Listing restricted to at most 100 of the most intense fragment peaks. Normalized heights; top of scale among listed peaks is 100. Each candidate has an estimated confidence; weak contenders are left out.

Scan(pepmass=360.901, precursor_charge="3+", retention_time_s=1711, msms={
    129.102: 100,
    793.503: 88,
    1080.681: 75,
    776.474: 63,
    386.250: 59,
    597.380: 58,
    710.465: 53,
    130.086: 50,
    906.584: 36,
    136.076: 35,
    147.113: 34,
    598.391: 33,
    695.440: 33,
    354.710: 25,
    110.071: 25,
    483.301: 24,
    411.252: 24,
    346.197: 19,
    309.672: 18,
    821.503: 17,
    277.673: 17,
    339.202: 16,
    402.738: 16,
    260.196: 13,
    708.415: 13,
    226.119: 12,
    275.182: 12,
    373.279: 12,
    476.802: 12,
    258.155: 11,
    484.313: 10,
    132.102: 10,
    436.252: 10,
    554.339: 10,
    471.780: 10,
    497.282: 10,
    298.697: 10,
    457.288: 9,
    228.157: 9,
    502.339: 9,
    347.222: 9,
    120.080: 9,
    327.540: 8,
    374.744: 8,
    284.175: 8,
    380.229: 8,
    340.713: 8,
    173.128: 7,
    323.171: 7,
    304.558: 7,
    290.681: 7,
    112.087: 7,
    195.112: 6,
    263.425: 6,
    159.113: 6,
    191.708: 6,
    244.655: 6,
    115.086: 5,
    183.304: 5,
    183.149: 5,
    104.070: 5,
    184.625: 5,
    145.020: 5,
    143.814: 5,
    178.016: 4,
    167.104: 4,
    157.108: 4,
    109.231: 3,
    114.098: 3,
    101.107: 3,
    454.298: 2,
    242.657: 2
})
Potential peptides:
* RTKPPQLLK | high, 99%
Modified residues: none | Formula: C49H89N15O12 | Monoisotopic mass: 1079.6815 Da | Intensity explained: 57% | Backbone bonds with an ion: 7 of 8 | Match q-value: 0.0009 | Species: Homo sapiens | Precursor neutral mass: 1079.681 Da | Residues whose order the peaks leave open: R1-T2
Peak identities: y1-H2O 129.102 | a7 793.503 | parent 1080.681 | b3 386.250 | y1-NH3 130.086 | y1 147.113 | y5 598.391 | y6 695.440 | b6++ 354.710 | b4 483.301 | b7++ 411.252 | b6-NH3++ 346.197 | b7 821.503 | internal-PQL 339.202 | b7-NH3++ 402.738 | y2 260.196 | b6 708.415 | y7+++ 275.182 | y3 373.279 | b2 258.155 | y4-NH3 484.313 | internal-PPQL 436.252 | internal-PPQ 323.171 | b5++ 290.681 | immonium R-NH3 112.087 | b3-H2O++ 184.625 | immonium K 101.107 | y4-NH3++ 242.657

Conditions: Source species: Homo sapiens. Digestion protocol: none (no protease). MS instrument: Orbitrap Fusion Lumos.